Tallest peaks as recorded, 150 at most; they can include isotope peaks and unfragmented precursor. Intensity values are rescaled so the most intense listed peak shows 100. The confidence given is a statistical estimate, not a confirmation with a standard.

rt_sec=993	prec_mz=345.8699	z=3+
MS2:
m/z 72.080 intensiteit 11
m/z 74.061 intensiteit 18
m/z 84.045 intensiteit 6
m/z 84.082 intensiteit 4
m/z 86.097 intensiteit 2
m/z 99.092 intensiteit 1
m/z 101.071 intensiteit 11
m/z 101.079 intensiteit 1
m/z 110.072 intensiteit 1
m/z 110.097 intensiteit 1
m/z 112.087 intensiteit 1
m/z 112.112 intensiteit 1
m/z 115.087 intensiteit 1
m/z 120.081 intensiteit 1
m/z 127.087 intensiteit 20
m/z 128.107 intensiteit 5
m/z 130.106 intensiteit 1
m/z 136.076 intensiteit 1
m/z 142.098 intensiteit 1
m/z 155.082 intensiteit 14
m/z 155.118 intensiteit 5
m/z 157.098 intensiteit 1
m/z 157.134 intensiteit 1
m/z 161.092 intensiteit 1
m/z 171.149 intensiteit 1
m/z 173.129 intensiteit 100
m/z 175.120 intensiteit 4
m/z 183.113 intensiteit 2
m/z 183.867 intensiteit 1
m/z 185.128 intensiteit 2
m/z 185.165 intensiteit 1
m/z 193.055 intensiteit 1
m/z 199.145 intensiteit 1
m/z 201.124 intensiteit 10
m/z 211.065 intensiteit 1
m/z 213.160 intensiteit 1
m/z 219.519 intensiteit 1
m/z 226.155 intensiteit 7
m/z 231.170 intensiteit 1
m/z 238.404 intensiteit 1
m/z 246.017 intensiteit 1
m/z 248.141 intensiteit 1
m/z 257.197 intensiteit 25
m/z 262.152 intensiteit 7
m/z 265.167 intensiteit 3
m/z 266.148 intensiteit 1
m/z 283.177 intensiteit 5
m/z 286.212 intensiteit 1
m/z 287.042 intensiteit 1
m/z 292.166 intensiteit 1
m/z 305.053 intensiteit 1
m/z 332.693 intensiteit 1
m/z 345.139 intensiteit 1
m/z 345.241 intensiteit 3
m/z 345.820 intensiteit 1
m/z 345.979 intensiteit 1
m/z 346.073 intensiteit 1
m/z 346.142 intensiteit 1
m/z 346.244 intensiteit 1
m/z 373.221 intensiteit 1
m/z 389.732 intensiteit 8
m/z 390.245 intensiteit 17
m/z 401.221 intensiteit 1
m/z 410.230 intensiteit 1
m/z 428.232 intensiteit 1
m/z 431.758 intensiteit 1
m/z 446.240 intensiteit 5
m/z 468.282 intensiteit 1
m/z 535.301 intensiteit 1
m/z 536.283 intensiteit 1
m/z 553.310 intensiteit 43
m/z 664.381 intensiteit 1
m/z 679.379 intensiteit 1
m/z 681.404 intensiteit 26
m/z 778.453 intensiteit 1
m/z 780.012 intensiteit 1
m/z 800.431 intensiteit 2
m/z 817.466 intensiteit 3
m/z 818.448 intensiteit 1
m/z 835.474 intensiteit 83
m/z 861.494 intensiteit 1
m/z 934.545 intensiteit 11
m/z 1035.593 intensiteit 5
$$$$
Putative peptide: TVGPKYKSR, 99%
PTMs: none | Formula: C46H78N14O13 | Calculated mass: 1034.5873 Da | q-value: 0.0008 | Source protein: Ganglioside-induced differentiation-associated protein 2 (GDAP2, Q9NXN4) | Residues the ladder does not order: none
What each peak is: 72.08 -> immonium V, 74.06 -> a_1, 84.08 -> immonium K-NH3, 112.09 -> immonium R-NH3, 127.09 -> int. GP-CO, 136.08 -> immonium Y, 155.08 -> int. GP, 157.10 -> int. VG, 173.13 -> a_2, 175.12 -> y_1, 183.11 -> b_2-H2O, 201.12 -> b_2, 226.16 -> int. PK, 262.15 -> y_2, 283.18 -> int. GPK, 292.17 -> int. KY, 332.69 -> y_5-NH3++, 373.22 -> y_3-NH3, 389.73 -> y_6++, 390.25 -> y_3, 446.24 -> int. GPKY, 535.30 -> y_4-H2O, 536.28 -> y_4-NH3, 553.31 -> y_4, 664.38 -> y_5-NH3, 681.40 -> y_5, 778.45 -> y_6, 817.47 -> y_7-H2O, 818.45 -> y_7-NH3, 835.47 -> y_7, 861.49 -> b_8, 934.55 -> y_8, 1035.59 -> parent

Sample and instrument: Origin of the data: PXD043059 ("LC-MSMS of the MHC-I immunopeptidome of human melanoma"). Origin (species): Homo sapiens. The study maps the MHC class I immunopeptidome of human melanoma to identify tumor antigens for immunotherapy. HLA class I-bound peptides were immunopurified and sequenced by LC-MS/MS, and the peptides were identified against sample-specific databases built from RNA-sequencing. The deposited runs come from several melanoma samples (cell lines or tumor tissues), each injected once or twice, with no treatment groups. Experimental condition: extract: MHC class I immunoprecipitated peptides. Sample preparation did not include digestion with a protease. Tandem mass spectra were obtained on orbitrap.